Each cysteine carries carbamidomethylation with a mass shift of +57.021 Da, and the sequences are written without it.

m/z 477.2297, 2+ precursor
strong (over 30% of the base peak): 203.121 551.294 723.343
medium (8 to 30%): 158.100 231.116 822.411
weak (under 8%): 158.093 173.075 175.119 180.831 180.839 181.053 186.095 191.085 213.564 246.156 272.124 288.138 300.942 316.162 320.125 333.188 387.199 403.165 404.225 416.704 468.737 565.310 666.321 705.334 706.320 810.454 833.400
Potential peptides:
- MVGDFASAR (confidence 0.99)
Mods: none | Theoretical neutral mass: 952.4437 Da | Error: +1.3 ppm | Explained intensity: 86% | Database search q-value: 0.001 | Measured neutral mass: 952.445 Da
Identified fragments:
y1+ 175.119
y2+ 246.156
y3+ 333.188
y4+ 404.225
y5+ 551.294
y6+ 666.321
y7+ 723.343
y8+ 822.411
b2+ 231.116
b3+ 288.138
b4+ 403.165
y1-NH3+ 158.093
y3-NH3+ 316.162
y4-NH3+ 387.199
y7-H2O+ 705.334
y7-NH3+ 706.320
a2+ 203.121
internal VGD 272.124
internal GDF 320.125

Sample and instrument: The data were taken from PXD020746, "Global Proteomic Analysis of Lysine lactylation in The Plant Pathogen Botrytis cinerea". Proteome-wide survey of lysine lactylation in the necrotrophic plant pathogen Botrytis cinerea. Mycelial proteins from a pooled set of cultures were digested, lactylated peptides were enriched with a pan anti-lactyllysine antibody and identified by LC-MS/MS; there is no comparison between conditions. Sample conditions: organism: Botrytis cinerea; strain: B05.10; material: mycelium; genotype: wild type; medium: YEPD; extract: anti-lactyllysine enriched tryptic peptides. Digestion was done with trypsin. Mass spectrometer Q Exactive HF, fragmentation HCD.